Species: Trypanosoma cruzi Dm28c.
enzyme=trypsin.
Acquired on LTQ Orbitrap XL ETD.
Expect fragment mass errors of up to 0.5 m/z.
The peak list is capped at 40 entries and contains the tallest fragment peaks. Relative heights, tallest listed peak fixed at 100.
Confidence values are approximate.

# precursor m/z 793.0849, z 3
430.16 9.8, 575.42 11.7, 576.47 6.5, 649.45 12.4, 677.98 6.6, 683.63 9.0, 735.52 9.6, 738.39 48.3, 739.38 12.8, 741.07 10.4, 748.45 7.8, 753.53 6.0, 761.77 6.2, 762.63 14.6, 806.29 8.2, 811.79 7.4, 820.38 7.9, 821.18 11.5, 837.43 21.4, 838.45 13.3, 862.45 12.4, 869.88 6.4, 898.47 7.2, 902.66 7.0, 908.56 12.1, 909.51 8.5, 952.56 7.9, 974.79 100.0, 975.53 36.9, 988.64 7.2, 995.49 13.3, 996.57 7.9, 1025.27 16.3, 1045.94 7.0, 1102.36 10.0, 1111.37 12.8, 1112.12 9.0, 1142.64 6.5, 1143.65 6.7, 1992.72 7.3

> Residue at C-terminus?
Arginine, written R.

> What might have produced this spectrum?
GVGDTPLEKPQIFSAVYTADLR
P(correct): 99%
Lower-ranked matches: none close

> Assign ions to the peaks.
430.16 b5
575.42 y5
735.52 b14^2+
738.39 y6
739.38 y6 M+1
741.07 y13^2+
761.77 b15-18^2+
762.63 b15-17^2+
837.43 y7
838.45 y7 M+1
869.88 y15^2+
908.56 y8
909.51 y8 M+1
952.56 b18^2+
974.79 y17^2+
995.49 y9
996.57 y9 M+1
1025.27 y18^2+
1045.94 b20^2+
1102.36 b21^2+ or y20-18^2+
1111.37 y20^2+
1142.64 y10